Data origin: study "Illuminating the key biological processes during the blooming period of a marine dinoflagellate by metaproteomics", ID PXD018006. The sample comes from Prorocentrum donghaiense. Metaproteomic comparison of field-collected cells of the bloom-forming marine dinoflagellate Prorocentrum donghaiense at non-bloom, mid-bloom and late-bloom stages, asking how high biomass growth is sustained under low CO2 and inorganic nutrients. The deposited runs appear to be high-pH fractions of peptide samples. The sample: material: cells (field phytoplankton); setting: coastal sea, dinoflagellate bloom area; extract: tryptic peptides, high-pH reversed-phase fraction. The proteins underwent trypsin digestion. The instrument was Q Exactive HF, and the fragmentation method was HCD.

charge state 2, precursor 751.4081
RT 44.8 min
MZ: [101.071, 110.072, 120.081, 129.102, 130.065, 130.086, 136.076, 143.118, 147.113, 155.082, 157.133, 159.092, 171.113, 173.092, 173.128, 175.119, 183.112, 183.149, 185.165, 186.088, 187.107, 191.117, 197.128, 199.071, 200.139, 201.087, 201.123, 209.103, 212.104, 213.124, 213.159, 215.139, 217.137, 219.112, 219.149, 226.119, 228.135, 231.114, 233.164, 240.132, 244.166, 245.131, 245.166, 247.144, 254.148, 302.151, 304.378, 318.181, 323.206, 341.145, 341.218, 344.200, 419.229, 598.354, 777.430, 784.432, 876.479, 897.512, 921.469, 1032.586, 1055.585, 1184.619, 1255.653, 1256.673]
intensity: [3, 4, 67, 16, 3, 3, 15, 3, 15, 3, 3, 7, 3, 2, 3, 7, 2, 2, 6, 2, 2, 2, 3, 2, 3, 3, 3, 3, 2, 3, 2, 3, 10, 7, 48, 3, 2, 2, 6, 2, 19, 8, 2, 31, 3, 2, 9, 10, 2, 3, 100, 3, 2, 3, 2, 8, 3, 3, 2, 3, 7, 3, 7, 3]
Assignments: y1 = 147.113; y2 = 244.166; y3 = 341.218; y6 = 598.354; y7 = 784.432; y8 = 897.512; y10 = 1055.585; y11 = 1184.619; b2 = 247.144; b3 = 318.181; y1-18 = 129.102; y1-17 = 130.086; y3-18 = 323.206; a2 = 219.149; internal GL-28 = 143.118; internal GL = 171.113; internal AE-28 = 173.092; internal FA-28 = 191.117; internal AE = 201.087; internal FA = 219.112; Imm-F = 120.081; Imm-W = 159.092
Candidate: VFAESALWSGLPPK
Match probability: 99%
Mods: none
Monoisotopic mass: 1500.7977 Da
Precursor error: +2.6 ppm
Bonds covered: 9 of 13
Neutral mass: 1500.802 Da
Residues the ladder does not order: V1-F2, S5-A6, S9-L11